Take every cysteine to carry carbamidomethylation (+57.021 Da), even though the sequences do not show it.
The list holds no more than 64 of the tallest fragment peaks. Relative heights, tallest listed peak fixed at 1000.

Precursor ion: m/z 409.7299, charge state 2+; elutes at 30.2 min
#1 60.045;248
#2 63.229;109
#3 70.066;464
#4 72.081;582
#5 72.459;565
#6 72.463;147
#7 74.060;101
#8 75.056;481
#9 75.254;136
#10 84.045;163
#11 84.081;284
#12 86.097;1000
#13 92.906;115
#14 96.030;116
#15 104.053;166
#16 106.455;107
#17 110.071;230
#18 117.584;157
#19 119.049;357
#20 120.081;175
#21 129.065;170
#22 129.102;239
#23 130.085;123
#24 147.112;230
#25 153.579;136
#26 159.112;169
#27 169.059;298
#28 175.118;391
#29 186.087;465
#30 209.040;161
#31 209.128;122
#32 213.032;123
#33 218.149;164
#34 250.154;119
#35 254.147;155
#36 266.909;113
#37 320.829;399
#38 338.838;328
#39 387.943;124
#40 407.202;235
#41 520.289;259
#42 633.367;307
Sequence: GQLLTMR, confident, 99%
PTMs: none; Monoisotopic mass: 817.4480 Da; Bonds covered: 4 of 6; From protein: histidine kinase (NITMOv2_0513, A0A0K2G7X2); Order not shown by the fragments: G1-Q2, T5-M6
Assignments:
| m/z | ion |
|---|---|
| 86.10 | imm L/I |
| 186.09 | b2 |
| 175.12 | y1 |
| 633.37 | y5 |
| 169.06 | b2-NH3 |
| 520.29 | y4 |
| 407.20 | y3 |
| 104.05 | imm M |
| 84.05 | imm Q-NH3 |
| 74.06 | imm T |

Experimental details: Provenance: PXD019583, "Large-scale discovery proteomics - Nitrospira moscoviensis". The sample was taken from Nitrospira moscoviensis. Sample conditions: run type: fraction series; strain: M-1; genome: NZ_CP011801.1; material: cells; medium: NOB mineral salts medium with nitrite; setting: membrane bioreactor, steady state; extract: soluble protein fraction, high pH reversed-phase fractionated; fraction: high pH fraction 8. Proteins were subjected to digestion with trypsin. Mass spectrometer used: Q Exactive.